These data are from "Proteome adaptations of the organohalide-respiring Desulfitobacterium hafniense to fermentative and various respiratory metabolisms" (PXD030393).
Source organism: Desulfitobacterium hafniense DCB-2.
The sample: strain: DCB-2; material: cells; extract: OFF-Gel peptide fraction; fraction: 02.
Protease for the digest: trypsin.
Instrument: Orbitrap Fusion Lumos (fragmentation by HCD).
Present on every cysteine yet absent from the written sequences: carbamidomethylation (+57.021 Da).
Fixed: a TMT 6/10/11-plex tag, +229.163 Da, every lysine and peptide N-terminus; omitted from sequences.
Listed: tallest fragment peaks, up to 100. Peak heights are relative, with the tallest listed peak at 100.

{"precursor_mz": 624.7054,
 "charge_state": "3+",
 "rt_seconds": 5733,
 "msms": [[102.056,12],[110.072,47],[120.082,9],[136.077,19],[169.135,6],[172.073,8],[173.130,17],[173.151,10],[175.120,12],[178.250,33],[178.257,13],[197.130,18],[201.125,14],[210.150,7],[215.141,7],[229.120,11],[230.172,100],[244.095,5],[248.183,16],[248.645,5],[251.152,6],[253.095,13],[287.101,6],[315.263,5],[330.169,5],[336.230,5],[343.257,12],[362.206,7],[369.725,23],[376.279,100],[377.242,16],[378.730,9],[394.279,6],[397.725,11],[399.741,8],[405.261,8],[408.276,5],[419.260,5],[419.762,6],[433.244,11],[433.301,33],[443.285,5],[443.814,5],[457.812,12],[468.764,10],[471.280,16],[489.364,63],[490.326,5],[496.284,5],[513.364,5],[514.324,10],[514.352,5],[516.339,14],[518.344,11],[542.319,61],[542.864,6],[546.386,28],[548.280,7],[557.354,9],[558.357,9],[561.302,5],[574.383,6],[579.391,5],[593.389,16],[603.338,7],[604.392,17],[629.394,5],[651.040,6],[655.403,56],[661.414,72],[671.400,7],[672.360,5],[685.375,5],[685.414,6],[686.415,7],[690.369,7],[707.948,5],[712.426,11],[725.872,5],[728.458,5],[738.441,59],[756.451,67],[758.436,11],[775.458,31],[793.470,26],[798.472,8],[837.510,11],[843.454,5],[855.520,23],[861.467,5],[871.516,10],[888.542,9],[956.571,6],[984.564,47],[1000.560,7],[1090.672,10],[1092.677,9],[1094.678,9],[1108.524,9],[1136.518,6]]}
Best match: PGSALTVELNGDIK, 0.99
Modifications: only the fixed ones; Elemental formula: C77[13C]8H144N18[15N]2O26; Monoisotopic mass: 1871.0770 Da; Share of listed intensity explained: 56%; Bonds covered: 11 of 13; Protein match: Cell division protein (Dhaf_2994, B8FYU4); Residues: 422-435; Species: Desulfitobacterium hafniense
Annotation:
y1 376.279
y2 489.364
y3 604.392
y4 661.414
y5 775.458
y6 888.542
b3 471.280
b4 542.319
b5 655.403
b6 756.451
b7 855.520
b8 984.564
y5-NH3 758.436
y6-NH3 871.516
y7-NH3 1000.560
b6-H2O 738.441
b7-H2O 837.510
a3 443.285
a4 514.324
a6 728.458
a8 956.571
internal NG 172.073
internal TV-CO 173.130
internal LT-H2O 197.130
internal TV 201.125
internal LT 215.141
internal VE 229.120
internal NGD 287.101
internal TVE 330.169
imm(E) 102.056
whole tag 230.172